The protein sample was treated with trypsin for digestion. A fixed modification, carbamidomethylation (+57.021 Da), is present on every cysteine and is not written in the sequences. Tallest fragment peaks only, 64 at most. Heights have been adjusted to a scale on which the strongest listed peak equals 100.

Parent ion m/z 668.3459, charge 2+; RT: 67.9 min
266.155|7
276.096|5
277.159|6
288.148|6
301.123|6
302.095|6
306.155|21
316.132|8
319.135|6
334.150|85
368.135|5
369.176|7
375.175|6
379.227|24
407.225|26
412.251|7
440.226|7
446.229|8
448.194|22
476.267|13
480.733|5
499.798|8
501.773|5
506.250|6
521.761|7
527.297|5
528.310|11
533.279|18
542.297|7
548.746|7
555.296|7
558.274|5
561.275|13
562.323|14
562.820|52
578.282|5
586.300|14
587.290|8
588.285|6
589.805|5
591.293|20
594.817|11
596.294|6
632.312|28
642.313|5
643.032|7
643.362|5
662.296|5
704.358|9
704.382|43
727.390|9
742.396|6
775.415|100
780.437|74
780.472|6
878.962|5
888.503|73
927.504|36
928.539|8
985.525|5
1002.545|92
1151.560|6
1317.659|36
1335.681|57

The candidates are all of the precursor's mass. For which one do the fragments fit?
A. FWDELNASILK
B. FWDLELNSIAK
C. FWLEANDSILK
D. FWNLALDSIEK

The peptide is FWNLALDSIEK (D). b and y ions matched in the spectrum: 4 for A, 4 for B, 4 for C and 12 for D.

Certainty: near certain, 99%
Peak annotations:
476.267	y4
591.293	y5 +D
704.382	y6 +L
775.415	y7 +A
888.503	y8 +L
1002.545	y9 +N
501.773	y9^2
594.817	y10^2 +W
334.150	b2 +FW
448.194	b3 +N
561.275	b4 +L
632.312	b5 +A
985.525	y9-NH3
586.300	y10-NH3^2
727.390	b6-H2O
306.155	a2
533.279	a4
1335.681	prec
412.251	NLAL internal